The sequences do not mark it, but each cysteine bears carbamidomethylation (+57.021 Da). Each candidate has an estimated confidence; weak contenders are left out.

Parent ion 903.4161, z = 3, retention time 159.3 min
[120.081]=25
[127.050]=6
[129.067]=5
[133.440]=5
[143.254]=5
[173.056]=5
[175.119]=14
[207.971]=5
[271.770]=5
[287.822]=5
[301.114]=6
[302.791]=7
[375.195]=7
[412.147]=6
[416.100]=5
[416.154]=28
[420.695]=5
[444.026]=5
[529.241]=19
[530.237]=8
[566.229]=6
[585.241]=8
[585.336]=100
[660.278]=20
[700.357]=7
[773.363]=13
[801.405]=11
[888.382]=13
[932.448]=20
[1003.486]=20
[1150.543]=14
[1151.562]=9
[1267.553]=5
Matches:
1. DYHLMLDEQGDQLFAMTDPIAER (confidence 0.99)
Modifications: none
Chemical formula: C117H178N30O40S2
Error: +0.2 ppm
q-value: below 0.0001
Precursor neutral mass: 2707.226 Da
Order not fixed by the main ion series: D1-H3, E8-L13, P19-I20, A21-E22
Assignments:
175.119,y1
375.195,y3
585.336,y5
700.357,y6
801.405,y7
932.448,y8
1003.486,y9
1150.543,y10
416.154,b3
529.241,b4
660.278,b5
773.363,b6
888.382,b7
1267.553,b22++
173.056,internal GD
301.114,internal QGD
120.081,imm. F

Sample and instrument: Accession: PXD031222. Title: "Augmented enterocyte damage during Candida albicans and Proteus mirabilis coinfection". The study covers Candida albicans and Proteus mirabilis HI4320. Sample conditions: strain: HI4320; medium: KBM cell culture medium; treatment: none (unconditioned medium); time: 5 h. Proteolytic enzyme: trypsin. The mass spectrometer used for acquisition was Q Exactive HF.